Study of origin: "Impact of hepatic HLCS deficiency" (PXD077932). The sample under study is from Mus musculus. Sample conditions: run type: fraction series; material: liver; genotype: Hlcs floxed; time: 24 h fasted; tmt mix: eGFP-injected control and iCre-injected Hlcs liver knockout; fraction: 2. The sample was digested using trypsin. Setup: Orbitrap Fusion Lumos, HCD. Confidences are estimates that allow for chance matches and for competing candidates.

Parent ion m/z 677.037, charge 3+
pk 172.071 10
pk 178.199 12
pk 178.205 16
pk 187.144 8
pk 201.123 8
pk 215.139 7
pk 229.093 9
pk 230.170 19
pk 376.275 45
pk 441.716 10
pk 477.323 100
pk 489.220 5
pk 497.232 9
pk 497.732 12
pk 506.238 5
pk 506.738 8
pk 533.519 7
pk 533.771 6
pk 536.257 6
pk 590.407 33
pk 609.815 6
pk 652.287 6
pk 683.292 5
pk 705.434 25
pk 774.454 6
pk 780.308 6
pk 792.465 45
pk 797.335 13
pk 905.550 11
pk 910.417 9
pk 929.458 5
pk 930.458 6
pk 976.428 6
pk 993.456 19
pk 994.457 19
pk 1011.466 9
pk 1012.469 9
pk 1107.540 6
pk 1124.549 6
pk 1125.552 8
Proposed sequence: NGGLGHM[Oxidation]NITLLSDITK[TMT6plex] - 0.99
Formula: C84[13C]4H150N23[15N]O28S | Monoisotopic mass: 2028.0877 Da | Neutral mass: 2028.089 Da | Residues the ladder does not order: N1-G2, L4-H6
Assigned peaks: 172.071: b2; 187.144: int IT-CO; 201.123: int LS; 215.139: int IT; 229.093: b3; 230.170: cleaved tag; 376.275: y1; 477.323: y2; 497.232: b10-H2O^2+; 506.238: b10^2+; 536.257: b6; 590.407: y3; 683.292: b7; 705.434: y4; 774.454: y5-H2O; 780.308: b8-NH3; 792.465: y5; 797.335: b8; 905.550: y6; 910.417: b9; 993.456: b10-H2O; 994.457: b10-H2O 13C; 1011.466: b10; 1012.469: b10 13C; 1124.549: b11; 1125.552: b11 13C